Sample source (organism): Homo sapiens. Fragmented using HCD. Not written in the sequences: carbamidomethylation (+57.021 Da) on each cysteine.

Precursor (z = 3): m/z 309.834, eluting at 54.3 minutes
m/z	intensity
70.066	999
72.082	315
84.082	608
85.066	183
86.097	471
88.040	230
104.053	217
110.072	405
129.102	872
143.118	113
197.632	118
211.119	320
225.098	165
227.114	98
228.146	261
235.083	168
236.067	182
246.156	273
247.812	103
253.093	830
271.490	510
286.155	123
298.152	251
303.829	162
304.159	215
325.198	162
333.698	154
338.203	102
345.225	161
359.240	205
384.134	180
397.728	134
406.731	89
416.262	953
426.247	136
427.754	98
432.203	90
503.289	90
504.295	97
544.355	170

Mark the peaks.
ion	m/z
y2	246.156
y3	359.240
y4	416.262
y5	544.355
y6++	338.203
y7++	406.731
y7+++	271.490
b2	253.093
b3	384.134
y2-H2O	228.146
b2-H2O	235.083
a1	88.040
a2	225.098
prec-H2O+++	303.829
prec-NH3+++	304.159
Imm-K-NH3	84.082
Imm-L/I	86.097
Imm-M	104.053
Imm-H	110.072

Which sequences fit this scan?
DHMKGLRA
Confidence in the match: secure